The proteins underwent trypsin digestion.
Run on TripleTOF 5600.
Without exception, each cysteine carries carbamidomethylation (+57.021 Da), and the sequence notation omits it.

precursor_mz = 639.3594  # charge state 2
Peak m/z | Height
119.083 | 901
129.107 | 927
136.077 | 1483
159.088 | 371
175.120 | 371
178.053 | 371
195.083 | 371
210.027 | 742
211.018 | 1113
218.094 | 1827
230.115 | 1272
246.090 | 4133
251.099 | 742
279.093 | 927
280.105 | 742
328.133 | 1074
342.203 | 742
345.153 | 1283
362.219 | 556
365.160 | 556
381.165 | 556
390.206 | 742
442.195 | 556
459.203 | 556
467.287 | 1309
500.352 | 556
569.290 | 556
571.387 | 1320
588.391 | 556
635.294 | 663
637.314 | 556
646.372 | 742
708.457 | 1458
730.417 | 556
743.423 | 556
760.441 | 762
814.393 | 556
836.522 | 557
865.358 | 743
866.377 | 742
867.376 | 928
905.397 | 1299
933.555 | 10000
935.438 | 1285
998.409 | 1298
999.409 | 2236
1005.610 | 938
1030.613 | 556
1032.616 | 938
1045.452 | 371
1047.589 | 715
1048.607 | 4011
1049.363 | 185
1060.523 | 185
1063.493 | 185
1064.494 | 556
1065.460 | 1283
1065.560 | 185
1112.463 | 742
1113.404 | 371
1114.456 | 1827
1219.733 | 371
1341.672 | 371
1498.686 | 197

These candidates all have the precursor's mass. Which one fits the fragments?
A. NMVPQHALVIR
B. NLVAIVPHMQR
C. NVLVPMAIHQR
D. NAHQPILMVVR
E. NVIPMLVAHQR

Answer: A

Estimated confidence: confident
Peak annotations: [(175.120, "y1"), (218.094, "a2"), (246.090, "b2"), (328.133, "b3-NH3"), (345.153, "b3"), (467.287, "y8++"), (500.352, "y4"), (571.387, "y5"), (708.457, "y6"), (836.522, "y7"), (933.555, "y8"), (1032.616, "y9")]